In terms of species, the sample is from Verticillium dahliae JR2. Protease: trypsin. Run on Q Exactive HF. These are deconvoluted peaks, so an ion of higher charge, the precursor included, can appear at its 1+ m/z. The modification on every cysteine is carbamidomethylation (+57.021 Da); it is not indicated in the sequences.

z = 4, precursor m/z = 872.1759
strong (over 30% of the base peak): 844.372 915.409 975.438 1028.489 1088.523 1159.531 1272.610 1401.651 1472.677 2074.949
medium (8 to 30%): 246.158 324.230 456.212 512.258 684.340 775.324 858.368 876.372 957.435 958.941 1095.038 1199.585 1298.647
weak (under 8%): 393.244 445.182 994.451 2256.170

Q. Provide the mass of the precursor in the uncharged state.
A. Subtract 1.00728 from the m/z and multiply the result by 4: 3484.674 Da.

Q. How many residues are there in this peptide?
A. Residues: 32.

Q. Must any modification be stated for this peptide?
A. No, none to report.

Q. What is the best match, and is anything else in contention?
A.
1. FGDPETQTVLPLLSADTDLAEIMLACTAHEAR (confidence 99%)

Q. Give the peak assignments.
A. 246.16 -> y2 | 512.26 -> y4 | 684.34 -> y6 | 775.32 -> b7 | 844.37 -> y7 | 858.37 -> b8-18 | 876.37 -> b8 | 915.41 -> y8 | 957.44 -> b9-18 | 958.94 -> y17^2+ | 975.44 -> b9 | 994.45 -> y18^2+ | 1028.49 -> y9 | 1088.52 -> b10 | 1159.53 -> y10 | 1199.59 -> y22^2+ | 1272.61 -> y11 | 1298.65 -> b12 | 1401.65 -> y12 | 1472.68 -> y13 | 2074.95 -> y19